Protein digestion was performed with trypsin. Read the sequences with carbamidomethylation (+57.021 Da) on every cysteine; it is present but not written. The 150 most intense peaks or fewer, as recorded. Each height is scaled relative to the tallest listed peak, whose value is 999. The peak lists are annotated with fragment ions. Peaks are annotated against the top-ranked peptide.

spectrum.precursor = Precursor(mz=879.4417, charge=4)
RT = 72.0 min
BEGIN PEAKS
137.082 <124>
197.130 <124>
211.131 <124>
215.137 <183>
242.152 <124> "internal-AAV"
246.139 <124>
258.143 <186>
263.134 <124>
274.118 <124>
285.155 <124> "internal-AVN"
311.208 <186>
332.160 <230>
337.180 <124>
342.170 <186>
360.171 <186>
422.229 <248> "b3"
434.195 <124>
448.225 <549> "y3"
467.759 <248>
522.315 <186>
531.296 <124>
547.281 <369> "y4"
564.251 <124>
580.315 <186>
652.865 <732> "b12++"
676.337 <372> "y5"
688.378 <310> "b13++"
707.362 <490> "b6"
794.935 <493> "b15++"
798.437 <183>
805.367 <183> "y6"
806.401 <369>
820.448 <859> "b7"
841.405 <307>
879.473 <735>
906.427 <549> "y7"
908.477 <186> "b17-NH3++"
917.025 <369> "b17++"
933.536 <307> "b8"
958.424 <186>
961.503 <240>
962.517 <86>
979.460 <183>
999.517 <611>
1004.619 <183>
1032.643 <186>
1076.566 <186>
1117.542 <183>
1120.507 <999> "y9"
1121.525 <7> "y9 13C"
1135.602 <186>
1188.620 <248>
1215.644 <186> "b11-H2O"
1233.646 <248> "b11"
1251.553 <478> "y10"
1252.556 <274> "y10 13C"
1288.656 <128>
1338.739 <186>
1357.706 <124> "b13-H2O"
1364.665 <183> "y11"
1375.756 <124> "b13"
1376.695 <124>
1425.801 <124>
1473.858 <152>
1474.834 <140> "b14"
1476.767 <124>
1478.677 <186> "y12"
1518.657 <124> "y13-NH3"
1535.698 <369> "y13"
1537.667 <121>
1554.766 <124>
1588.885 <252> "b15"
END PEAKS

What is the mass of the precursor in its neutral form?
3513.738 Da, from (m/z − 1.00728) × 4.

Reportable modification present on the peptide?
No, none to report.

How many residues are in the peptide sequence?
The peptide is 31 residues long.

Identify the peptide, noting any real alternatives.
1) RHQGIDILVSNAAVNPFFGNLMDVTEEVWDK, confident, 99%